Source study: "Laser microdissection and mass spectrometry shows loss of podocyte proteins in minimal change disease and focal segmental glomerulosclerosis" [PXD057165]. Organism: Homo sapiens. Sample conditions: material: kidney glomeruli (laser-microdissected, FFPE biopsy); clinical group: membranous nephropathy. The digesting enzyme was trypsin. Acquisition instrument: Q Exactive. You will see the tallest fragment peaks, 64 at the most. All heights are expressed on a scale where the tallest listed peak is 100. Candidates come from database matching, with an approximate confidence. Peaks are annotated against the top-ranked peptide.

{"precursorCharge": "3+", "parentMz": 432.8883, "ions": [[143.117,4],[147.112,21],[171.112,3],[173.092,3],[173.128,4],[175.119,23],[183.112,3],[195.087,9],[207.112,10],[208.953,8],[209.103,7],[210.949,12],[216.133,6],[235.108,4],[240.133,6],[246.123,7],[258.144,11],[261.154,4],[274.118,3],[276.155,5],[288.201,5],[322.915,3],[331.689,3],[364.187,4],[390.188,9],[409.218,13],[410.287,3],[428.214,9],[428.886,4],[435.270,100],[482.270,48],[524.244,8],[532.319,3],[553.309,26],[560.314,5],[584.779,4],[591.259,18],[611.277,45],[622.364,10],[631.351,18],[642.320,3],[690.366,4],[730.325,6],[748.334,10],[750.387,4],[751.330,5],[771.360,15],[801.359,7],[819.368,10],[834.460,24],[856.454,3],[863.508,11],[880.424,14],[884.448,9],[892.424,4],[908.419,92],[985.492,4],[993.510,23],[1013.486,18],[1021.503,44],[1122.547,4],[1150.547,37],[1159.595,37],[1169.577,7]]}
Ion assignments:
y1 +K	147.11
y2 +E	276.16
y10	1159.60
b2 +HG	195.09
b7^2+	390.19
b8 +E	908.42
b9 +L	1021.50
b10 +E	1150.55
y2-H2O	258.14
a8	880.42
a9	993.51
a10	1122.55
Best match: HGGLREEELEK - 0.99
Molecular formula: C54H89N17O20
Calculated monoisotopic mass: 1295.6470 Da
Precursor error: -3.0 ppm
Backbone bonds with an ion: 6 of 10
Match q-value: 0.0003
Protein: Partitioning defective 3 homolog B (PARD3B, Q8TEW8)
Position in protein: 897-907